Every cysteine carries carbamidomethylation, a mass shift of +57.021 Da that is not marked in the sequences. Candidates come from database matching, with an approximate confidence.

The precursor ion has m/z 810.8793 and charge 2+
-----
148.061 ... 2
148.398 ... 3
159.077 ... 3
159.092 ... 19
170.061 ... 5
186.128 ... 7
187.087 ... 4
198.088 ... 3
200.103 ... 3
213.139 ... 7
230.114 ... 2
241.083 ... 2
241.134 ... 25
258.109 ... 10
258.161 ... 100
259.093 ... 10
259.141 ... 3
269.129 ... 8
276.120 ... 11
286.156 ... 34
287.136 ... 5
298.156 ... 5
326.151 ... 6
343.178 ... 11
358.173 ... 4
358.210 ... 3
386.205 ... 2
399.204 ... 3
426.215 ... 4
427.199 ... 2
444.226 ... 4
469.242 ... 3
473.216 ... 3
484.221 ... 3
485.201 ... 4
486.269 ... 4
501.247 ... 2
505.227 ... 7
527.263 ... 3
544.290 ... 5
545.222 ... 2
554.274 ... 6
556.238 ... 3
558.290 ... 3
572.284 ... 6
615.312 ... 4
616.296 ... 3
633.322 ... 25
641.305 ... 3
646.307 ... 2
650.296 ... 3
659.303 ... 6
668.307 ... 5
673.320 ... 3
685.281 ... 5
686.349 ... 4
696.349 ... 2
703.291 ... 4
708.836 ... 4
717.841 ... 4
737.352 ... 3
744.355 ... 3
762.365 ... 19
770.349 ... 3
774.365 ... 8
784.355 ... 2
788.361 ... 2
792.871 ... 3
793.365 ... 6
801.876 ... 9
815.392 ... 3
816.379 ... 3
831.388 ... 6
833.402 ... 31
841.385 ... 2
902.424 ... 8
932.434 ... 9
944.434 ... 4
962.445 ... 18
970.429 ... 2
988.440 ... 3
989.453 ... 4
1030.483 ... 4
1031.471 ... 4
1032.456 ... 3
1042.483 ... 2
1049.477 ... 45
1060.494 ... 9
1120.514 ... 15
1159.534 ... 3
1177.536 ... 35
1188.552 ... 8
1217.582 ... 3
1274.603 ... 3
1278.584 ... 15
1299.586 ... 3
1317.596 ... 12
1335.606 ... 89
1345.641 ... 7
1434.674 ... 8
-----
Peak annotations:
148.061	y1 +E
276.120	y2 +Q
505.227	y5 +TGA
633.322	y6 +K
762.365	y7 +E
833.402	y8 +A
962.445	y9 +E
1049.477	y10 +S
1120.514	y11 +A
1177.536	y12 +G
1278.584	y13 +T
1335.606	y14 +G
668.307	y14^2
1434.674	y15 +V
717.841	y15^2
286.156	b2 +WV
343.178	b3 +G
444.226	b4 +T
501.247	b5 +G
572.284	b6 +A
788.361	b8 +SE
988.440	b10 +AE
1217.582	b12 +KT
1274.603	b13 +G
1345.641	b14 +A
673.320	b14^2
737.352	b15^2 +Q
258.109	y2-H2O
259.093	y2-NH3
615.312	y6-H2O
616.296	y6-NH3
744.355	y7-H2O
815.392	y8-H2O
816.379	y8-NH3
944.434	y9-H2O
473.216	y9-NH3^2
1031.471	y10-H2O
1032.456	y10-NH3
1159.534	y12-H2O
1317.596	y14-H2O
708.836	y15-H2O^2
426.215	b4-H2O
554.274	b6-H2O
641.305	b7-H2O
770.349	b8-H2O
841.385	b9-H2O
970.429	b10-H2O
258.161	a2
544.290	a6
801.876	precursor-H2O^2
159.077	int. GT
200.103	int. AQ
230.114	int. TGA
287.136	int. GTGA
358.173	int. TGAQ
358.210	int. KTGA
159.092	imm W
Peptide matches:
#1 WVGTGASEAEKTGAQE (secure, 99%)
Chemical formula: C68H105N19O27
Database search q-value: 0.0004
Source protein: Gelsolin (GSN, P06396)
Protein positions: 605-620
Organism: Homo sapiens
Measured neutral mass: 1619.744 Da
Specificity: one end was not made by the enzyme

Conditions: Taxon: Homo sapiens. The sample: method: Orbitrap Fusion Lumos, chymotrypsin digest, EThcD. Digested with chymotrypsin. Precursor fragmentation: HCD.